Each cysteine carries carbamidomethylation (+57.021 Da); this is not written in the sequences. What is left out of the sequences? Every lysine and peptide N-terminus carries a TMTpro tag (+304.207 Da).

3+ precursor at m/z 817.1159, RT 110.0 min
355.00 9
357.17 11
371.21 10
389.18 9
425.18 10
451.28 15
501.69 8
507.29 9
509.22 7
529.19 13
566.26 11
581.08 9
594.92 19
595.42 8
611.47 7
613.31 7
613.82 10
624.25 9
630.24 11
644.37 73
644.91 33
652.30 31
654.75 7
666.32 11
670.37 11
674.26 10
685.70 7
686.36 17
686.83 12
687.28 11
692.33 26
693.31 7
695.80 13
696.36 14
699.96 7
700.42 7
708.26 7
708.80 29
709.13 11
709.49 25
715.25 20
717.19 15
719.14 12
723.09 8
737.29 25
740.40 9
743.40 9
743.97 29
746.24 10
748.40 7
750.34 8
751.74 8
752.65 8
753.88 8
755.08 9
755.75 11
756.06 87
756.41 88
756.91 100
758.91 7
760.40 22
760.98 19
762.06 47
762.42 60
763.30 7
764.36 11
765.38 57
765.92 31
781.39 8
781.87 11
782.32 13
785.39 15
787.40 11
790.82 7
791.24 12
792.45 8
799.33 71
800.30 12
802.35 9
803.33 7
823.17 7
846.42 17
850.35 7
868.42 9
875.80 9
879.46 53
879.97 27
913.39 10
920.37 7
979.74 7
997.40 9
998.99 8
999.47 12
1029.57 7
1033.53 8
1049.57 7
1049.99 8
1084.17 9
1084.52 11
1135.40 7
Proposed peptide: TVLALEAEGVELDIPAATSVF (90%)
Modifications: only the fixed ones
Elemental formula: C105[13C]7H182N22[15N]2O36
Theoretical neutral mass: 2448.3324 Da
Precursor error: -2.7 ppm
Protein match: Histidine--tRNA ligase (hisS, A0A291Q3K6)
Location: 310-330
Specificity: one end was not made by the enzyme
Order not fixed by the main ion series: T1-V10, S19-F21
Explained peaks:
- y6+, 595.42
- b10++, 644.37
- y7+, 692.33
- y7+ iso1, 693.31
- b11-H2O++, 699.96
- b11++, 709.13
- b12-H2O++, 756.41
- b12++, 765.38
- b13++, 823.17
- b14++, 879.46
- y9+, 920.37
- b17++, 998.99
- y10+, 1033.53
- b18++, 1049.57

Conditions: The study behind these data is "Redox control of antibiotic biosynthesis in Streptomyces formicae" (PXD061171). Organism of origin: Streptomyces formicae. Experimental condition: material: whole-cell biomass; medium: SFM agar; time: 5 days growth. The protease here was trypsin. The measurements used Orbitrap Eclipse as the mass spectrometer and CID for fragmentation. Fragment masses are of low resolution, good to about 0.5 m/z.